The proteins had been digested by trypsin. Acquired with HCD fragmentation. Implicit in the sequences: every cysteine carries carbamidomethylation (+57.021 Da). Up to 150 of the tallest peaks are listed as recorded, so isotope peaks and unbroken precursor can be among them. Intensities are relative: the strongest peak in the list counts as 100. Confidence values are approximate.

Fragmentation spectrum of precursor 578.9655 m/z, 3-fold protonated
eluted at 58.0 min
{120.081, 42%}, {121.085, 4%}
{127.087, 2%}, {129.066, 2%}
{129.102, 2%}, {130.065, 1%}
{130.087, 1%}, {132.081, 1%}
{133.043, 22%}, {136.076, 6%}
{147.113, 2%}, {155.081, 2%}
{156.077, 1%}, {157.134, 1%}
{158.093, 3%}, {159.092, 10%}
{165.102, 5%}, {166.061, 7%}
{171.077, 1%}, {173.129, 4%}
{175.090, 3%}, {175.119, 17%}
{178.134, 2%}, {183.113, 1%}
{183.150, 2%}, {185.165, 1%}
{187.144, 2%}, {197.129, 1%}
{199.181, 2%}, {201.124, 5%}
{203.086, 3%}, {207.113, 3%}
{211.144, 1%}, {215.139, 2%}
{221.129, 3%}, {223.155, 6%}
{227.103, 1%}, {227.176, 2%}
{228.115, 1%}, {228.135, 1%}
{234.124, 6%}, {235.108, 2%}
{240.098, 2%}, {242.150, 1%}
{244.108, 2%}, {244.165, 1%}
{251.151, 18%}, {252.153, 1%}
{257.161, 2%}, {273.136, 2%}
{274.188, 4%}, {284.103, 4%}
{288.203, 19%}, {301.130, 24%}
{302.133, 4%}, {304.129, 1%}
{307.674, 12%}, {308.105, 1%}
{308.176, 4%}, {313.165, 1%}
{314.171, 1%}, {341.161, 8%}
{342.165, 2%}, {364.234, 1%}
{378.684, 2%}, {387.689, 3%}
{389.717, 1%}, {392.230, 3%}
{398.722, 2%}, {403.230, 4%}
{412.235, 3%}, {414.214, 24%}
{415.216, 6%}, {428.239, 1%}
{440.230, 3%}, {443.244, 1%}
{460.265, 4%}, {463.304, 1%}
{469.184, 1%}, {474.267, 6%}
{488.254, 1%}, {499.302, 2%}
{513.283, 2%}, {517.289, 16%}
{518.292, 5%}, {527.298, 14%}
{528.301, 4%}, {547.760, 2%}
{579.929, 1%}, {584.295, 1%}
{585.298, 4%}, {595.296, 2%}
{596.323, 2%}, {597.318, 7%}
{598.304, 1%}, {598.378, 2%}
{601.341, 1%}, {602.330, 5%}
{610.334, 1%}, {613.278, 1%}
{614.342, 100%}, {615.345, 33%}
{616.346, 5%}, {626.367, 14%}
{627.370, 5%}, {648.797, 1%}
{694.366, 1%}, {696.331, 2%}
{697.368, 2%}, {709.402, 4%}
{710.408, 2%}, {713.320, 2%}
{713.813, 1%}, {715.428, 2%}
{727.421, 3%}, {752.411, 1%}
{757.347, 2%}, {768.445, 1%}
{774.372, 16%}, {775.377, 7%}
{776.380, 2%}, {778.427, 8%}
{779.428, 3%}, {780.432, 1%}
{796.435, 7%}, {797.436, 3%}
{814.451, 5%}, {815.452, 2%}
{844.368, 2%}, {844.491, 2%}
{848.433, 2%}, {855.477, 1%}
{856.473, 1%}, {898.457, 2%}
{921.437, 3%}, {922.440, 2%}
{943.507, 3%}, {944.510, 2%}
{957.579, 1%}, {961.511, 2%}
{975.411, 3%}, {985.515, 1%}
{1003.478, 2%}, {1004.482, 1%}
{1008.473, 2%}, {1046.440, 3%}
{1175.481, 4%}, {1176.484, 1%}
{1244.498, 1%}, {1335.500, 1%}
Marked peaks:
175.12  y1 +R
274.19  y2 +V
460.27  y3 +W
517.29  y4 +G
614.34  y5 +P
307.67  y5^2
774.37  y6 +C
387.69  y6^2
921.44  y7 +F
1008.47  y8 +S
301.13  b2 +YH
414.21  b3 +I
527.30  b4 +L
626.37  b5 +V
727.42  b6 +T
814.45  b7 +S
961.51  b8 +F
158.09  y1-NH3
257.16  y2-NH3
443.24  y3-NH3
597.32  y5-NH3
757.35  y6-NH3
709.40  b6-H2O
796.44  b7-H2O
398.72  b7-H2O^2
943.51  b8-H2O
273.14  a2
499.30  a4
127.09  int(PG-CO)
155.08  int(PG)
173.13  int(VT-CO)
183.11  int(VT-H2O)
199.18  int(IL-CO)
201.12  int(VT)
207.11  int(SF-CO)
223.16  int(HI-CO)
227.18  int(IL)
235.11  int(SF)
244.11  int(GW)
251.15  int(HI)
308.11  int(FC)
341.16  int(PGW)
364.23  int(HIL)
440.23  int(PGWV)
463.30  int(HILV)
120.08  imm F
133.04  imm C(cam)
136.08  imm Y
159.09  imm W
121.09  imm F isotope
252.15  int(HI) isotope
302.13  b2 isotope
308.18  y5^2 isotope
342.17  int(PGW) isotope
415.22  b3 isotope
518.29  y4 isotope
528.30  b4 isotope
615.35  y5 isotope
616.35  y5 2nd isotope
627.37  b5 isotope
710.41  b6-H2O isotope
775.38  y6 isotope
776.38  y6 2nd isotope
797.44  b7-H2O isotope
815.45  b7 isotope
922.44  y7 isotope
944.51  b8-H2O isotope
Top hit: YHILVTSFCPGWVR (confidence 0.99)
Modifications: only the fixed ones
Monoisotopic mass: 1733.8712 Da
Error: +2.0 ppm
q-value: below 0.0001
Residues the ladder does not order: Y1-H2